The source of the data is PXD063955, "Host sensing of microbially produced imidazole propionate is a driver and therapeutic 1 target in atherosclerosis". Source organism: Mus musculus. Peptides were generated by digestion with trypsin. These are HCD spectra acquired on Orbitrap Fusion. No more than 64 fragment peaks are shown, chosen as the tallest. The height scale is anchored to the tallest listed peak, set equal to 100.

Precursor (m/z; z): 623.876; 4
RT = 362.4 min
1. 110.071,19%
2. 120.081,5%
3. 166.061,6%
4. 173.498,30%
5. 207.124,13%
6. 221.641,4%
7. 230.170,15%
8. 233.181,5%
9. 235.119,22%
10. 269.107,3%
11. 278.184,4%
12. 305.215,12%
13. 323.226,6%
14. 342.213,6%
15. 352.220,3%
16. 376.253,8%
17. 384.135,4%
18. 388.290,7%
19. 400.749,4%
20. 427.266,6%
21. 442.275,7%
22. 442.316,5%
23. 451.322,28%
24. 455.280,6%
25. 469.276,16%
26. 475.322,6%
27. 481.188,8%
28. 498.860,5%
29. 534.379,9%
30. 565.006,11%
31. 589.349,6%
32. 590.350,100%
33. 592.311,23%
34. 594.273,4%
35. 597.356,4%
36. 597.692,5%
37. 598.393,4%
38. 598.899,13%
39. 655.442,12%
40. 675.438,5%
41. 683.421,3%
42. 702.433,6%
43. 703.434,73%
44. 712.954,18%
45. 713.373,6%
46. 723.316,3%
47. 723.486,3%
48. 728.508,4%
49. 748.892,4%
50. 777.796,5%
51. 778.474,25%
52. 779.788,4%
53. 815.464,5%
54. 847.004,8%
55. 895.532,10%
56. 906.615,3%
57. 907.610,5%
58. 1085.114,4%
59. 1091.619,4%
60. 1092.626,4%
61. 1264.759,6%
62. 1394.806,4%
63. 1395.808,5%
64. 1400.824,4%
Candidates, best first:
1. [+304.2071]-AVDIPHMDIEALK[+304.2071]K[+304.2071] [99%]
Monoisotopic mass: 2491.4654 Da | Matched intensity: 72% | Bonds covered: 13 of 13 | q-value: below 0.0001 | Protein match: Large ribosomal subunit protein uL1 (Rpl10a, P53026) | Protein's organism: Mus musculus | Measured neutral mass: 2491.475 Da | Residues the ladder does not order: none
Annotated peaks:
1. 110.071,19% = imm H
2. 120.081,5% = ?
3. 166.061,6% = ?
4. 173.498,30% = ?
5. 207.124,13% = int. PH-CO
6. 221.641,4% = ?
7. 230.170,15% = ?
8. 233.181,5% = ?
9. 235.119,22% = int. PH
10. 269.107,3% = int. HM
11. 278.184,4% = ?
12. 305.215,12% = intact tag
13. 323.226,6% = ?
14. 342.213,6% = ?
15. 352.220,3% = ?
16. 376.253,8% = b1
17. 384.135,4% = int. HMD
18. 388.290,7% = ?
19. 400.749,4% = ?
20. 427.266,6% = ?
21. 442.275,7% = ?
22. 442.316,5% = y2²⁺
23. 451.322,28% = y1
24. 455.280,6% = ?
25. 469.276,16% = b6²⁺
26. 475.322,6% = b2
27. 481.188,8% = int. PHMD
28. 498.860,5% = y3²⁺
29. 534.379,9% = y4²⁺
30. 565.006,11% = y9³⁺
31. 589.349,6% = ?
32. 590.350,100% = b3
33. 592.311,23% = b8²⁺
34. 594.273,4% = int. PHMDI
35. 597.356,4% = y10³⁺
36. 597.692,5% = y10³⁺+i
37. 598.393,4% = ?
38. 598.899,13% = y5²⁺
39. 655.442,12% = y6²⁺
40. 675.438,5% = a4
41. 683.421,3% = ?
42. 702.433,6% = ?
43. 703.434,73% = b4
44. 712.954,18% = y7²⁺
45. 713.373,6% = b10²⁺
46. 723.316,3% = int. PHMDIE
47. 723.486,3% = ?
48. 728.508,4% = ?
49. 748.892,4% = b11²⁺
50. 777.796,5% = ?
51. 778.474,25% = y8²⁺
52. 779.788,4% = ?
53. 815.464,5% = ?
54. 847.004,8% = y9²⁺
55. 895.532,10% = y10²⁺
56. 906.615,3% = ?
57. 907.610,5% = ?
58. 1085.114,4% = ?
59. 1091.619,4% = ?
60. 1092.626,4% = ?
61. 1264.759,6% = ?
62. 1394.806,4% = ?
63. 1395.808,5% = ?
64. 1400.824,4% = ?